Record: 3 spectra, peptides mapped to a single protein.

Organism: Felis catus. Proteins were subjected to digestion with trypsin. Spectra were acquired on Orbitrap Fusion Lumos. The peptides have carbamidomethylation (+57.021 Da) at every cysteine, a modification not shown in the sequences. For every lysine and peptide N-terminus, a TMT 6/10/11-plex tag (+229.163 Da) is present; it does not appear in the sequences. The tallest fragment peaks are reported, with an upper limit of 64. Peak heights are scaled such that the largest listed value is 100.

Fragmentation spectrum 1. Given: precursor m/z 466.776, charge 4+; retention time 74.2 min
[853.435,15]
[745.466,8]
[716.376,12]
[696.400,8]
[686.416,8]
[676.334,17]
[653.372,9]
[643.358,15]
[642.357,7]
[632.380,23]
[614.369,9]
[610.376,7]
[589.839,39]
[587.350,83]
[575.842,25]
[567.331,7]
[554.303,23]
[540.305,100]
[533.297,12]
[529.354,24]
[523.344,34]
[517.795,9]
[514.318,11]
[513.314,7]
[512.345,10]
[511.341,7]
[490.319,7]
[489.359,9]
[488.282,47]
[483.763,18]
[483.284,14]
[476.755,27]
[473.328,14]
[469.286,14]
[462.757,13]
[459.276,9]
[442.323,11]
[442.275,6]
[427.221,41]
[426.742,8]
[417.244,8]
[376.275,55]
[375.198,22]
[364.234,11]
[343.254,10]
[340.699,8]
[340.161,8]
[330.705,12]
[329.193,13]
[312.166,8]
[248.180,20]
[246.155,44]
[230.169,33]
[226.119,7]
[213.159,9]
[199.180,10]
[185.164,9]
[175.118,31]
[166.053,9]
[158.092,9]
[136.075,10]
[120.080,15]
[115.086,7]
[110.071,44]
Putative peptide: LLHDSGLNVVVLEAR, probability 99%
Fragment annotation:
[853.435,15] ?
[745.466,8] ?
[716.376,12] ?
[696.400,8] ?
[686.416,8] y6
[676.334,17] ?
[653.372,9] ?
[643.358,15] ?
[642.357,7] ?
[632.380,23] ?
[614.369,9] ?
[610.376,7] ?
[589.839,39] b9++
[587.350,83] y5
[575.842,25] ?
[567.331,7] ?
[554.303,23] ?
[540.305,100] b8++
[533.297,12] ?
[529.354,24] ?
[523.344,34] ?
[517.795,9] ?
[514.318,11] ?
[513.314,7] ?
[512.345,10] ?
[511.341,7] ?
[490.319,7] ?
[489.359,9] ?
[488.282,47] y4
[483.763,18] ?
[483.284,14] b7++
[476.755,27] ?
[473.328,14] ?
[469.286,14] ?
[462.757,13] ?
[459.276,9] ?
[442.323,11] ?
[442.275,6] ?
[427.221,41] ?
[426.742,8] b6++
[417.244,8] ?
[376.275,55] ?
[375.198,22] y3
[364.234,11] ?
[343.254,10] b1
[340.699,8] ?
[340.161,8] ?
[330.705,12] ?
[329.193,13] ?
[312.166,8] ?
[248.180,20] ?
[246.155,44] y2
[230.169,33] tag ion
[226.119,7] ?
[213.159,9] ?
[199.180,10] ?
[185.164,9] ?
[175.118,31] y1
[166.053,9] ?
[158.092,9] y1-NH3
[136.075,10] ?
[120.080,15] ?
[115.086,7] ?
[110.071,44] imm. H

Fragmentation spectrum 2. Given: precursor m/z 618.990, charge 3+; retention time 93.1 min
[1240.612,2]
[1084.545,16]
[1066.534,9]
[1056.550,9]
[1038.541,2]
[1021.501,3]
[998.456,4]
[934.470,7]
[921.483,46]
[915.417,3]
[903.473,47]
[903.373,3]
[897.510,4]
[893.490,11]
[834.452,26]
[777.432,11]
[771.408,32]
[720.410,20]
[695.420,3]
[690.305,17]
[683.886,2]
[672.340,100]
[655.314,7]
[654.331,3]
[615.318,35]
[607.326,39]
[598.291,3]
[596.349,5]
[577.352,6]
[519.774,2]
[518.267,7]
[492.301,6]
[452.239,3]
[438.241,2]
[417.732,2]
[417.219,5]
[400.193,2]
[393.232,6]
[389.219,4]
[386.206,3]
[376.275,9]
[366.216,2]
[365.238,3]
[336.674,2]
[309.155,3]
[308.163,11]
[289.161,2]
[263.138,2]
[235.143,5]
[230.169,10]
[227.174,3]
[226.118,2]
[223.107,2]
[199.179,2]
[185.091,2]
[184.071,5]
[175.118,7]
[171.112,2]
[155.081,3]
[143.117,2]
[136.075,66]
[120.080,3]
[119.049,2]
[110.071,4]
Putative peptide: YVDLGGSYVGPTQNR, probability 99%
Fragment annotation:
[1240.612,2] ?
[1084.545,16] b8
[1066.534,9] b8-H2O
[1056.550,9] a8
[1038.541,2] ?
[1021.501,3] y9
[998.456,4] ?
[934.470,7] y8
[921.483,46] b7
[915.417,3] ?
[903.473,47] b7-H2O
[903.373,3] ?
[897.510,4] ?
[893.490,11] a7
[834.452,26] b6
[777.432,11] b5
[771.408,32] y7
[720.410,20] b4
[695.420,3] ?
[690.305,17] ?
[683.886,2] ?
[672.340,100] y6
[655.314,7] y6-NH3
[654.331,3] y6-H2O
[615.318,35] y5
[607.326,39] b3
[598.291,3] y5-NH3
[596.349,5] ?
[577.352,6] ?
[519.774,2] ?
[518.267,7] y4
[492.301,6] b2
[452.239,3] ?
[438.241,2] ?
[417.732,2] ?
[417.219,5] y3
[400.193,2] y3-NH3
[393.232,6] b1
[389.219,4] ?
[386.206,3] y7++
[376.275,9] ?
[366.216,2] ?
[365.238,3] a1
[336.674,2] y6++
[309.155,3] ?
[308.163,11] y5++
[289.161,2] y2
[263.138,2] internal-YV
[235.143,5] internal-YV-CO
[230.169,10] tag ion
[227.174,3] ?
[226.118,2] ?
[223.107,2] ?
[199.179,2] ?
[185.091,2] ?
[184.071,5] ?
[175.118,7] y1
[171.112,2] internal-LG
[155.081,3] internal-GP
[143.117,2] internal-LG-CO
[136.075,66] imm. Y
[120.080,3] ?
[119.049,2] ?
[110.071,4] ?

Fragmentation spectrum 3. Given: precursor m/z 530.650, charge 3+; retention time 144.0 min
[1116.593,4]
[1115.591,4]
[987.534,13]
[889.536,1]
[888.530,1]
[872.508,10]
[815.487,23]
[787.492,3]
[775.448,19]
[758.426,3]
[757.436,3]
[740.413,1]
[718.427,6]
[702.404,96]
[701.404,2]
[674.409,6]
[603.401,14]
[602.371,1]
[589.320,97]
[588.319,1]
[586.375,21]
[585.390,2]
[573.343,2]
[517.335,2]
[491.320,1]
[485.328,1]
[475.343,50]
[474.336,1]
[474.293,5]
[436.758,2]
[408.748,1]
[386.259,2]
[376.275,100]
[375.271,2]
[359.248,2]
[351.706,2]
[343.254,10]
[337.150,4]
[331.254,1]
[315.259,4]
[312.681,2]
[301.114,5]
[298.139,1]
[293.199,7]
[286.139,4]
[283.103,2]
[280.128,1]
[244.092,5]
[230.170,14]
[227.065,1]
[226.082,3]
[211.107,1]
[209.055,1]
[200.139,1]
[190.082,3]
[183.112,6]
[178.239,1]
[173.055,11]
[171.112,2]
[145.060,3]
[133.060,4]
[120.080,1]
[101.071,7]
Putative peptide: IMDLLGDQVK, probability 99%
Fragment annotation:
[1116.593,4] b8 13C
[1115.591,4] b8
[987.534,13] b7
[889.536,1] ?
[888.530,1] y6
[872.508,10] b6
[815.487,23] b5
[787.492,3] a5
[775.448,19] y5
[758.426,3] y5-NH3
[757.436,3] y5-H2O
[740.413,1] ?
[718.427,6] y4
[702.404,96] b4
[701.404,2] y4-NH3
[674.409,6] a4
[603.401,14] y3
[602.371,1] ?
[589.320,97] b3
[588.319,1] ?
[586.375,21] y3-NH3
[585.390,2] y3-H2O
[573.343,2] ?
[517.335,2] ?
[491.320,1] ?
[485.328,1] ?
[475.343,50] y2
[474.336,1] ?
[474.293,5] b2
[436.758,2] ?
[408.748,1] ?
[386.259,2] ?
[376.275,100] y1
[375.271,2] ?
[359.248,2] y1-NH3
[351.706,2] ?
[343.254,10] b1
[337.150,4] ?
[331.254,1] ?
[315.259,4] a1
[312.681,2] ?
[301.114,5] internal-GDQ
[298.139,1] ?
[293.199,7] ?
[286.139,4] internal-LGD
[283.103,2] ?
[280.128,1] ?
[244.092,5] internal-DQ
[230.170,14] tag ion
[227.065,1] ?
[226.082,3] ?
[211.107,1] ?
[209.055,1] ?
[200.139,1] ?
[190.082,3] ?
[183.112,6] ?
[178.239,1] ?
[173.055,11] internal-GD
[171.112,2] internal-LG
[145.060,3] internal-GD-CO
[133.060,4] ?
[120.080,1] ?
[101.071,7] imm. Q

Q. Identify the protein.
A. Amine oxidase (MAOB, A0ABI7VS46).

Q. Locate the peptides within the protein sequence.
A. LLHDSGLNVVVLEAR (24-38), YVDLGGSYVGPTQNR (55-69), IMDLLGDQVK (223-232).

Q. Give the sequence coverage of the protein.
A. 8%, that is 40 of 522 residues.